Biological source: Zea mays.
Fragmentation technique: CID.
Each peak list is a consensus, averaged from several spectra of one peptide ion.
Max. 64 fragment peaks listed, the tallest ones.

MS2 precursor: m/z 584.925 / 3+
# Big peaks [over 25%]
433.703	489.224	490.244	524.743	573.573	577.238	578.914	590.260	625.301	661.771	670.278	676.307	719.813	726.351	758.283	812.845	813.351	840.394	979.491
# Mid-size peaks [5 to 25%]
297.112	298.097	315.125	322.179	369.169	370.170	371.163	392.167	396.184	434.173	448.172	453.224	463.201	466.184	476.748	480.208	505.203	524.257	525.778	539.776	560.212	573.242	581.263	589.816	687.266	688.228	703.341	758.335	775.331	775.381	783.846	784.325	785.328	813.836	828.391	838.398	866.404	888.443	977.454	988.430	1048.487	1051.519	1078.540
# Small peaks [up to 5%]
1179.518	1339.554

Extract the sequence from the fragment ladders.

Neutral precursor mass: 1751.753 Da, from m/z 584.925 at charge 3+.

The y ladder begins at 19.018 (water plus a proton) and is read from the C-terminus:
y2 322.179: +303.161 = a gap (could be F + R, in either order)
y3 453.224: +131.045 = M
y4 524.257: +71.033 = A
y5 625.301: +101.044 = T
y6 726.351: +101.050 = T
y7 840.394: +114.043 = N
y8 977.454: +137.060 = H
y9 1048.487: +71.033 = A
y10 1179.518: +131.031 = M
y 1339.554: +160.036 = a gap (could be C + G, in either order)
Going from the last y ion to the whole peptide (MH+): 413.21 = a gap, left open

These steps get as far as {413.21}{160.036}MAHNTTAM{303.161}, leaving the gaps open.

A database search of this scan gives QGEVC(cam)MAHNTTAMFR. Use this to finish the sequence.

The gap of 413.21 is QGEV, calculated 413.191.
The gap of 160.036 is C(cam), calculated 160.031.
The gap of 303.161 is FR, calculated 303.170.
Its calculated mass is 1751.754 Da, and the precursor gives 1751.753.

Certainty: firm
Interpreted peaks: 322.179: y2, 453.224: y3, 524.257: y4, 625.301: y5, 726.351: y6, 840.394: y7, 977.454: y8, 489.224: y8^2, 1048.487: y9, 524.743: y9^2, 1179.518: y10, 590.260: y10^2, 1339.554: y11, 670.278: y11^2, 719.813: y12^2, 480.208: y12^3, 784.325: y13^2, 812.845: y14^2, 315.125: b3, 581.263: y10-H2O^2, 661.771: y11-NH3^2, 775.331: y13-H2O^2, 297.112: b3-H2O, 298.097: b3-NH3, 396.184: b4-H2O, 688.228: b6-NH3, 758.283: b7-H2O, 448.172: b8-H2O^2, 505.203: b9-H2O^2, 578.914: precursor-H2O^3, 813.351: y14^2+i